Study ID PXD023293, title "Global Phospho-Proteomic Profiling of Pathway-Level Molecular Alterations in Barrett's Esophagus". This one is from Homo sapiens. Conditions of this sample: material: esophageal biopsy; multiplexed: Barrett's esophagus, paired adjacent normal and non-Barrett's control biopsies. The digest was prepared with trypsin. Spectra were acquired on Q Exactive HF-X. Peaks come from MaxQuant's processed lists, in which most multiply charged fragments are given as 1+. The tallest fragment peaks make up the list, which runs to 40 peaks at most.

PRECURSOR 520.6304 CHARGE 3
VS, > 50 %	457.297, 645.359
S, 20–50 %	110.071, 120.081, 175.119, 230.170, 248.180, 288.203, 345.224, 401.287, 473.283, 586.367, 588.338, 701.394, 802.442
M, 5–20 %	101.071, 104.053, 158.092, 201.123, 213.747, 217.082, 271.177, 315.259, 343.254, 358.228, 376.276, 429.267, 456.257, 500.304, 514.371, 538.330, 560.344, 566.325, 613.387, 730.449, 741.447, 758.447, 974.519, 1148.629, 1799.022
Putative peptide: [TMT6plex]-LNMGITDLQGLR, very strong, 99%
Modified residues: a TMT 6/10/11-plex tag on the N-terminus
Calculated monoisotopic mass: 1558.8704 Da
Intensity explained: 69%
Cleavages seen: 11 of 11
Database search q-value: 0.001
Precursor neutral mass: 1558.869 Da
Residues whose order the peaks leave open: none
Assigned peaks:
101.071,immonium Q
104.053,immonium M
158.092,y(1)-NH3
175.119,y(1)
217.082,internal TD
230.170,cleaved tag
271.177,y(2)-NH3
288.203,y(2)
315.259,a(1)
343.254,b(1)
345.224,y(3)
456.257,y(4)-NH3
457.297,b(2)
473.283,y(4)
560.344,a(3)
586.367,y(5)
588.338,b(3)
645.359,b(4)
701.394,y(6)
730.449,a(5)
758.447,b(5)
802.442,y(7)
974.519,b(7)